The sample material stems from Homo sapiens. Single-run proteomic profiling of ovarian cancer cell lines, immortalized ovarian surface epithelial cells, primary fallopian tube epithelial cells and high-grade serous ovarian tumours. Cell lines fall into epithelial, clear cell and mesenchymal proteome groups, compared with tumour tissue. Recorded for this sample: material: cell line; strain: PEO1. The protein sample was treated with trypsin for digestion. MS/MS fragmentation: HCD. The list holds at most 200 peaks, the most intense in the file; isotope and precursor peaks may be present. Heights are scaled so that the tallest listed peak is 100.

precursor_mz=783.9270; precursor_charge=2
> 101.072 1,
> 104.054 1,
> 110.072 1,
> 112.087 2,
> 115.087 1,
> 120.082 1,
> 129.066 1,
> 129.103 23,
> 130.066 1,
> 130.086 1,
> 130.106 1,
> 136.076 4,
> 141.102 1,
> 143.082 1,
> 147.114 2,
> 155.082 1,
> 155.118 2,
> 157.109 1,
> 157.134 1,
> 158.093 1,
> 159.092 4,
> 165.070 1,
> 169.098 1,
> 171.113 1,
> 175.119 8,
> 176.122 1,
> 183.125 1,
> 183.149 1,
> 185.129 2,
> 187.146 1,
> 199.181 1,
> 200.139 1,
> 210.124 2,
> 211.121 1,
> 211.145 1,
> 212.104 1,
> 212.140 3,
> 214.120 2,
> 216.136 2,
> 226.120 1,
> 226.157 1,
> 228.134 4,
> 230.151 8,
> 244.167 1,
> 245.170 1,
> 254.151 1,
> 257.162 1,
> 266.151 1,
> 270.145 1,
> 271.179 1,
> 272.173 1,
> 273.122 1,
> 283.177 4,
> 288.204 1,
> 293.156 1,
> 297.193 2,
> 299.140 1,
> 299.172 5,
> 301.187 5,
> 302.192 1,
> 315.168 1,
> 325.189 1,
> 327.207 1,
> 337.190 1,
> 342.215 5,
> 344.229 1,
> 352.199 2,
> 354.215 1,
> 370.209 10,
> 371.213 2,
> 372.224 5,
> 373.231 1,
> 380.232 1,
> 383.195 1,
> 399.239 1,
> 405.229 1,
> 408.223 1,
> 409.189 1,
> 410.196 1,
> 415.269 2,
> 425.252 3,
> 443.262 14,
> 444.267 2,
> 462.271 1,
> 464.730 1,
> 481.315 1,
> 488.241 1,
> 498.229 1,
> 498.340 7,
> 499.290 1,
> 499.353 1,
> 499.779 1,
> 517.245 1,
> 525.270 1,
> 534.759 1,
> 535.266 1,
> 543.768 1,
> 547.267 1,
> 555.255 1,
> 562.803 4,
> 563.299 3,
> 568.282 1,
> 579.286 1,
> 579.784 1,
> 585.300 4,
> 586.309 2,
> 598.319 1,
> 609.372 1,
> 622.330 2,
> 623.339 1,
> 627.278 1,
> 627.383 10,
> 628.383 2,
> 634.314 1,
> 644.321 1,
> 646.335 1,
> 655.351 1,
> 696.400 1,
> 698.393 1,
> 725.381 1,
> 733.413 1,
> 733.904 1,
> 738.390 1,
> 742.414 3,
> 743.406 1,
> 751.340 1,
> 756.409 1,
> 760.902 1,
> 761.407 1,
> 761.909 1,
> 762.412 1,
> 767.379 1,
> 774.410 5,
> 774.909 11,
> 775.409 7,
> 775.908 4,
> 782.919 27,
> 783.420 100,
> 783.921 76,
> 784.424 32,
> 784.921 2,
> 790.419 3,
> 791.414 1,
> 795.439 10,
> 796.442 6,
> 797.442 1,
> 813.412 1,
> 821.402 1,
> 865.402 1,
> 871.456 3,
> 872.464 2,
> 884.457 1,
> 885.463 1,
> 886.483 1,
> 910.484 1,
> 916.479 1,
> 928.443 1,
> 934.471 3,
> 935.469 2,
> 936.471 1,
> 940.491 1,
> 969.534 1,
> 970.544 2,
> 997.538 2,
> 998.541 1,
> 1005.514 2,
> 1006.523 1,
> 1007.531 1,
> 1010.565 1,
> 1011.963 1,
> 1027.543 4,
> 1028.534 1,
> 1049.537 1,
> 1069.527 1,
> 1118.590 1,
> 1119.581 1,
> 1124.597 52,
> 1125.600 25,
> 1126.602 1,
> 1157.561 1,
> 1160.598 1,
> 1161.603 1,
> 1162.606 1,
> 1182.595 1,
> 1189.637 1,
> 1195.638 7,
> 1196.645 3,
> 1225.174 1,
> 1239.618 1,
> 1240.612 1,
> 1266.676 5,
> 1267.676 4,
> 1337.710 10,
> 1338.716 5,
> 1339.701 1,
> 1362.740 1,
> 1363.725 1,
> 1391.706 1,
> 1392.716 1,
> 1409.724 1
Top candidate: TKAAAPGVEDEPLLR
Assignment confidence: 0.99
Modifications: none
Chemical formula: C68H115N19O23
Error: -1.2 ppm
Source protein: Ribonucleoside-diphosphate reductase subunit M2 (RRM2, P31350)
Protein positions: 60-74
Protein's organism: Homo sapiens
Residues the ladder does not order: P12-L13
Peak annotations: imm R-NH3 (112.087) | int AA-CO (115.087) | int AP-CO (141.102) | int AA (143.082) | int PG (155.082) | y1-H2O (157.109) | y1-NH3 (158.093) | int AP (169.098) | y1 (175.119) | y1 13C (176.122) | int PL-CO (183.149) | int KA (200.139) | int PL (211.145) | b2-H2O (212.140) | int AAA (214.120) | int APG (226.120) | b2 (230.151) | int PGV (254.151) | y2-NH3 (271.179) | b3-H2O (283.177) | y2 (288.204) | b7²⁺ (299.172) | b3 (301.187) | b3 13C (302.192) | int APGV (325.189) | int KAAA (342.215) | a4 (344.229) | b4-H2O (354.215) | b4 (372.224) | b4 13C (373.231) | int PGVE (383.195) | a5 (415.269) | b5-H2O (425.252) | b5 (443.262) | b5 13C (444.267) | y4-NH3 (481.315) | y4 (498.340) | y10²⁺ (562.803) | y11²⁺ (598.319) | y5-H2O (609.372) | y5 (627.383) | y5 13C (628.383) | b8 (696.400) | y6-NH3 (725.381) | y14²⁺ (733.413) | y6 (742.414) | y7 (871.456) | y7 13C (872.464) | y9 (1027.543) | b11 (1069.527) | y10 (1124.597) | y10 13C (1125.600) | y10 13C2 (1126.602) | y11 (1195.638) | y11 13C (1196.645) | y12 (1266.676) | y12 13C (1267.676) | y13 (1337.710) | y13 13C (1338.716)